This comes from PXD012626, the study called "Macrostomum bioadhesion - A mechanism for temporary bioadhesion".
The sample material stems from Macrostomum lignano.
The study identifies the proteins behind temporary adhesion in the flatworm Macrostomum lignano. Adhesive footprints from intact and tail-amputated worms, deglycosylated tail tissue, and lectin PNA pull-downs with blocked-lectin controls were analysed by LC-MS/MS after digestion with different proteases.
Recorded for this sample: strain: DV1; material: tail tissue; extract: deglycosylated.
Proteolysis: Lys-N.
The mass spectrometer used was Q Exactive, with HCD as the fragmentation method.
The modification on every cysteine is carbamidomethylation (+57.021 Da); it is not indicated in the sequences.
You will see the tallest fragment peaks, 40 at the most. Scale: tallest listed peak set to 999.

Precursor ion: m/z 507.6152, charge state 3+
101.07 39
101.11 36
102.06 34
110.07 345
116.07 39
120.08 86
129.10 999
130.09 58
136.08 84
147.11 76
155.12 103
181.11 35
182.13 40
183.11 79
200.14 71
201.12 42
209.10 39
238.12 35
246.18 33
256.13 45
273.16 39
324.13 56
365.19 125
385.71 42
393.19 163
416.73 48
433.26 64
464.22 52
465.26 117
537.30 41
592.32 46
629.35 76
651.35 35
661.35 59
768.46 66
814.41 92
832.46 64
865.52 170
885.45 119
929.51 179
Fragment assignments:
* 101.07 = Q immonium
* 101.11 = a1+
* 110.07 = H immonium
* 129.10 = y1-H2O+
* 130.09 = y1-NH3+
* 147.11 = y1+
* 182.13 = b2-H2O+
* 183.11 = b2-NH3+
* 200.14 = b2+
* 238.12 = APS-H2O internal
* 246.18 = y2+
* 256.13 = APS internal
* 393.19 = PSAH internal
* 416.73 = y7++
* 433.26 = y8-CH4SO++
* 465.26 = y8++
* 537.30 = PPTLQ internal
* 592.32 = b6+
* 629.35 = y12-CH4SO++
* 661.35 = y12++
* 768.46 = y7-CH4SO+
* 832.46 = y7+
* 865.52 = y8-CH4SO+
* 929.51 = y8+
ID: KAPSAHPPTLQM[Oxidation]VK (favoured); else KAPSAHPP[Oxidation]TLQMVK (outside chance)
These differ only in where the modification sits.
Precursor neutral mass: 1519.824 Da